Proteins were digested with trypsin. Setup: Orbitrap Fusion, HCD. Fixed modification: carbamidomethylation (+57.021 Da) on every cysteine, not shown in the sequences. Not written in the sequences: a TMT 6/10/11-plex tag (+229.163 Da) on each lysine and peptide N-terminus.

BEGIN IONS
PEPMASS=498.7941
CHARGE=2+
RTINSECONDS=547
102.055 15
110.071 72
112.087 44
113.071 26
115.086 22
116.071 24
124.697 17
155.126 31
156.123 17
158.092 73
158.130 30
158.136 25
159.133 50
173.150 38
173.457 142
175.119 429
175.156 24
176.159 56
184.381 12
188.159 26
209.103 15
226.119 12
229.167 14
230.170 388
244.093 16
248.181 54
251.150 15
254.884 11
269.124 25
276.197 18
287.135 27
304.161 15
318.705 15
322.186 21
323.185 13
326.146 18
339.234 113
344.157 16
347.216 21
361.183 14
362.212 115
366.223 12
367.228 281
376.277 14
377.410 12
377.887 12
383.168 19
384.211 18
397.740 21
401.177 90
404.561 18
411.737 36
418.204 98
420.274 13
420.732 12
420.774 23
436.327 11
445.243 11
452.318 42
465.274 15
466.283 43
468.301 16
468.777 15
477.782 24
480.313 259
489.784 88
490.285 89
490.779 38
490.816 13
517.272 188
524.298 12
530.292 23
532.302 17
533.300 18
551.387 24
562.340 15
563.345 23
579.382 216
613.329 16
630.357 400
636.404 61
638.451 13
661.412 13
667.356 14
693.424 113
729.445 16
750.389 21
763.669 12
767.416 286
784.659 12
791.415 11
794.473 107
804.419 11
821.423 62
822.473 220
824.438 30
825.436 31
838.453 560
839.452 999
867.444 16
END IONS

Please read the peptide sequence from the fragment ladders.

The precursor, m/z 498.7941 with charge state 2+, has neutral mass 995.574 Da.

y series | from C-terminus | start H2O + H+ (19.018):
y1 175.119: +156.101 = R
y2 304.161: +129.042 = E
y3 361.183: +57.022 = G
y4 418.204: +57.021 = G
y5 517.272: +99.068 = V
y6 630.357: +113.085 = L/I
Remaining mass between the last y ion and MH+: 366.22 = H with the terminal +229.16

b series, read from the N-terminus, beginning at a proton (1.007):
b1 367.228: +366.221 = H with the terminal +229.16
b2 480.313: +113.085 = L/I
b3 579.382: +99.069 = V
b4 636.404: +57.022 = G
b5 693.424: +57.020 = G
b6 822.473: +129.049 = E
Last b ion to whole peptide (MH+, less water): 156.10 = R

The peptide assignment is HLVGGER, for which the calculated mass is 995.572 Da. The steps do not tell L from I, so the letters chosen there are not shown by the ladders.

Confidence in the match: secure, 99%
Ions assigned:
175.119,y1
630.357,y6
230.170,cleaved tag
367.228,b1
480.313,b2
822.473,b6
579.382,b3
517.272,y5
339.234,a1
693.424,b5
794.473,a6
418.204,y4
401.177,y4-NH3
490.285,precursor-NH3^2
489.784,precursor-H2O^2
158.092,y1-NH3
110.071,immonium H
636.404,b4
112.087,immonium R-NH3
452.318,a2
411.737,b6^2
287.135,y2-NH3
551.387,a3
347.216,b5^2
244.093,internal GGE
344.157,y3-NH3
613.329,y6-NH3
102.055,immonium E
304.161,y2
318.705,b4^2
361.183,y3